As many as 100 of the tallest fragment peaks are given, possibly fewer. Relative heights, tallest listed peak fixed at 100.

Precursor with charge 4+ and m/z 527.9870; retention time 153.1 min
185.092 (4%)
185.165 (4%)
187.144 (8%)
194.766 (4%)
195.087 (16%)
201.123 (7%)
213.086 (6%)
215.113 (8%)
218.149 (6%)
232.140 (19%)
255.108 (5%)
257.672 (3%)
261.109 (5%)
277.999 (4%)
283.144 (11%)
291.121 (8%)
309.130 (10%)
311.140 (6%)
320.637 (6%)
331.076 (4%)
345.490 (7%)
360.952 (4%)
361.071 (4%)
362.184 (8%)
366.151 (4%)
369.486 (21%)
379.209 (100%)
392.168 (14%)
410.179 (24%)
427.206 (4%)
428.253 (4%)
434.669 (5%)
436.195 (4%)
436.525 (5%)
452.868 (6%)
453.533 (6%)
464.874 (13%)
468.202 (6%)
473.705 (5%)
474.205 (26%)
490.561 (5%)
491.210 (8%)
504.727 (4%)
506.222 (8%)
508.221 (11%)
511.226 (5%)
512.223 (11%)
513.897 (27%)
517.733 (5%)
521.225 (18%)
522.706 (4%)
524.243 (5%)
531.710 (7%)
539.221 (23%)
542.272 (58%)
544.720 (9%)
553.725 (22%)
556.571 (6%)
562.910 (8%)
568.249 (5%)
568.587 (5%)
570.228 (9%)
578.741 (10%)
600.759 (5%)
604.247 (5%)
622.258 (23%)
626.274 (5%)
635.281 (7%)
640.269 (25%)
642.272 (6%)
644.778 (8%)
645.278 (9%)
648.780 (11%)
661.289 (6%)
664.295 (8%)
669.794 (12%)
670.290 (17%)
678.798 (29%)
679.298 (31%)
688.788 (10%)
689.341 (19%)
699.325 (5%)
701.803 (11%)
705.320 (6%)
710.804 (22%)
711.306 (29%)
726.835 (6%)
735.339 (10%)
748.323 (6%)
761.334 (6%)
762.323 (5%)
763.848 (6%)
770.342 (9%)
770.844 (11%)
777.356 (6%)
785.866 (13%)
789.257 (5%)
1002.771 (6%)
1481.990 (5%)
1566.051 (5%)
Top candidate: HGNTETISLDISNFYFGR plus a calcium ion in place of two protons (+37.947 Da), site not determined
Confidence: fairly confident
Next best: n/a
Source protein: Uncharacterized protein (CT1804, Q8KBI3)
Protein positions: 110-127
Organism: Chlorobaculum tepidum
Neutral mass: 2107.919 Da
Assigned peaks:
b2: 195.087
IS internal: 201.123
y2-NH3: 215.113
y2: 232.140
b5-H2O²⁺: 261.109
FY-CO internal: 283.144
b3-H2O: 291.121
b3: 309.130
FY internal: 311.140
b6²⁺: 320.637
y3-NH3: 362.184
y3: 379.209
b4-H2O: 392.168
b4: 410.179
a5: 511.226
b5: 539.221
y4: 542.272
b10-H2O²⁺: 544.720
b10²⁺: 553.725
y9-NH3²⁺: 570.228
y9²⁺: 578.741
b6-H2O: 622.258
y10-H2O²⁺: 626.274
y10²⁺: 635.281
b6: 640.269
b12-H2O²⁺: 644.778
b12-H2O²⁺ isotope: 645.278
y11-H2O²⁺: 669.794
y11-NH3²⁺: 670.290
y11²⁺: 678.798
y11²⁺ isotope: 679.298
y5: 689.341
b13-H2O²⁺: 701.803
b13²⁺: 710.804
b13²⁺ isotope: 711.306
y12²⁺: 735.339
y13-NH3²⁺: 777.356
y13²⁺: 785.866

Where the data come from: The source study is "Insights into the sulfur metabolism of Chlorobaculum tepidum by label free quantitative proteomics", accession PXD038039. The sample was sourced from Chlorobaculum tepidum TLS. The sample: material: whole cell lysate; time: 20 hours post incubation. The digest was prepared with trypsin. Fragmented by HCD.